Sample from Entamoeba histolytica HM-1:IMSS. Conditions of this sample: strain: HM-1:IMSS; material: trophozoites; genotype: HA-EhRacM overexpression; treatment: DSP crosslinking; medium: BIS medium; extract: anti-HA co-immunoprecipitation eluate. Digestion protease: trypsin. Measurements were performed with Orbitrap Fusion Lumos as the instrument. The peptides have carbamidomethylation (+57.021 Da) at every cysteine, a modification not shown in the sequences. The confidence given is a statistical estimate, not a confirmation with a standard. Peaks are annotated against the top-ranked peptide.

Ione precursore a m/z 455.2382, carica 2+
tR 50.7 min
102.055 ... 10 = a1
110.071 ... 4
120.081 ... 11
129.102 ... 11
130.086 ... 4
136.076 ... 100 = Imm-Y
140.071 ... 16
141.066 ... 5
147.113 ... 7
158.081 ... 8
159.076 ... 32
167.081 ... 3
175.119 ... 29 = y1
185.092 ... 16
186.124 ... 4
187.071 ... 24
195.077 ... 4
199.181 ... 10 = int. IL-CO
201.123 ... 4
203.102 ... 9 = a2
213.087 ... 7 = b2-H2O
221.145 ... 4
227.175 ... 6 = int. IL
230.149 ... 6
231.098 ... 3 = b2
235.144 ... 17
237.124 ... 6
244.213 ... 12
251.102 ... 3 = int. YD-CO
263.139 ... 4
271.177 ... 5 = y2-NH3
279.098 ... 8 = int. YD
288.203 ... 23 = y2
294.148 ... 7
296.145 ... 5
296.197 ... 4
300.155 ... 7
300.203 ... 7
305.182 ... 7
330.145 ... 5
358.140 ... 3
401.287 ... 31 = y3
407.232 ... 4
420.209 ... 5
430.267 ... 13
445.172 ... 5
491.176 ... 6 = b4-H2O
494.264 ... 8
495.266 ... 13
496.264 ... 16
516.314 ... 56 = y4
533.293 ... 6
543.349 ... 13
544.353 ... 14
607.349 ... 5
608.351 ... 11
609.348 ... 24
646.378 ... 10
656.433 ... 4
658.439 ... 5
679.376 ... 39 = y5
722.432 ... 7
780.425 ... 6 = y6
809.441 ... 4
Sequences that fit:
1. ETYDILR (prob. 99%)
Formula: C40H64N10O14
Calculated monoisotopic mass: 908.4603 Da
Mass error: +1.6 ppm
Share of listed intensity explained: 46%
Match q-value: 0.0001
Protein match: Vacuolar protein sorting-associated protein 29 (EHI_025270, A0A8U0WPU6)
Order taken from the database: none